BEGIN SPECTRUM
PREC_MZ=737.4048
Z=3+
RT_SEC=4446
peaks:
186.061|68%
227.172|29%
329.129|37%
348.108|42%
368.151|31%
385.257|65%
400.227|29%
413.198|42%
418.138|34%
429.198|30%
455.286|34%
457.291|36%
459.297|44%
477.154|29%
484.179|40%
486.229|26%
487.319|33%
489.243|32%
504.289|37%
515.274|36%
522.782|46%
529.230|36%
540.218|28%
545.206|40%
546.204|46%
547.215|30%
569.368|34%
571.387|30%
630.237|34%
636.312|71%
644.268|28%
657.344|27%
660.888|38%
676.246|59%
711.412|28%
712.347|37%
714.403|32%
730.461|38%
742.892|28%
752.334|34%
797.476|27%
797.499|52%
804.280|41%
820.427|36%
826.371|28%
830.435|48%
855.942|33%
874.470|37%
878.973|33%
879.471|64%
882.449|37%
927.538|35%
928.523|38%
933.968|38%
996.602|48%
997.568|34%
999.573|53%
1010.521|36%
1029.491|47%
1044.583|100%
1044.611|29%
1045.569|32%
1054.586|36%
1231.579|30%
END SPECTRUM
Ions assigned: {"y(4)": 487.319, "y(6)": 711.412, "y(7)": 874.470, "y(9)": 1044.583, "y(14)^2": 714.403, "b(2)": 227.172, "b(4)": 455.286, "y(18)-H2O^2": 933.968}
Putative peptide: ILVEPAC(+57.02)GAALAAVYSHVIQK
Confidence in the match: 0.90
Precursor mass error: -0.2 ppm
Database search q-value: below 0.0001
Source protein: L-serine dehydratase/L-threonine deaminase (SDS, P20132)
Protein's organism: Homo sapiens
Residues whose order the peaks leave open: V3-E4, P5-C7, G8-A12, A13-V14, S16-H17, V18-K21

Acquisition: Sample: Homo sapiens. Proteolytic enzyme: trypsin. MS/MS acquired on autoflex.